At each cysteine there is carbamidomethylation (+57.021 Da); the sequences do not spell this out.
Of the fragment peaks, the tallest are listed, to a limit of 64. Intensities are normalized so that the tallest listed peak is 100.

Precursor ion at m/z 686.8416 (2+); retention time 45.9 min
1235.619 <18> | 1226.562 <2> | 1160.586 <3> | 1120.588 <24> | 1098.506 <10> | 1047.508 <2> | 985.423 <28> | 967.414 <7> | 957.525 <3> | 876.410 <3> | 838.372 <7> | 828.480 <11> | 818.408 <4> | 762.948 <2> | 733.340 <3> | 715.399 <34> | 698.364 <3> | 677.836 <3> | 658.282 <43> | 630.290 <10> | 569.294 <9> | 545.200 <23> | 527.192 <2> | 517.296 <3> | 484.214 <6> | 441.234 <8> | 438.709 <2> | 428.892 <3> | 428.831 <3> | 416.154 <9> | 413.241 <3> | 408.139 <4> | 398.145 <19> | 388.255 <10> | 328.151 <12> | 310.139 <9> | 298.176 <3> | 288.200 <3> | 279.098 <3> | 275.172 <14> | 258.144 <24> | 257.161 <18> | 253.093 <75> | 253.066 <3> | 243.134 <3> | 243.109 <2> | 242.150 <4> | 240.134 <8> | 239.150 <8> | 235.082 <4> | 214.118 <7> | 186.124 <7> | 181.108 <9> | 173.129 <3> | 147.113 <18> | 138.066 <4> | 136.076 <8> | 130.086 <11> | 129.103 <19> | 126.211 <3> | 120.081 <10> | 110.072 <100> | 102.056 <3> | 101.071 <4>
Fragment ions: 147.113: y1, 275.172: y2, 388.255: y3, 517.296: y4, 715.399: y6, 828.480: y7, 957.525: y8, 1120.588: y9, 1235.619: y10, 253.093: b2, 416.154: b3, 545.200: b4, 658.282: b5, 985.423: b8, 1098.506: b9, 1226.562: b10, 129.103: y1-H2O, 130.086: y1-NH3, 257.161: y2-H2O, 258.144: y2-NH3, 698.364: y6-NH3, 235.082: b2-H2O, 398.145: b3-H2O, 527.192: b4-H2O, 838.372: b7-H2O, 967.414: b8-H2O, 484.214: b8-H2O^2+, 630.290: a5, 677.836: prec-H2O^2+, 242.150: internal-IQ, 243.134: internal-EL, 279.098: internal-DY, 310.139: internal-PTE-H2O, 328.151: internal-PTE, 408.139: internal-DYE, 441.234: internal-ELPT, 569.294: internal-PTEIQ, 101.071: imm(Q), 102.056: imm(E), 110.072: imm(H), 136.076: imm(Y)
Best match: HDYELPTEIQK (prob. 99%)
Mods: none | Error: +1.2 ppm | Explained intensity: 86% | Bonds covered: 9 of 10 | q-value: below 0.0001

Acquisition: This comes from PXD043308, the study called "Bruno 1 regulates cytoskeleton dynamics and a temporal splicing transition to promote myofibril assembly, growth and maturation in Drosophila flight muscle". The origin of the sample is Drosophila melanogaster. Proteins were proteolysed with trypsin. Instrument and fragmentation method: Q Exactive HF, HCD.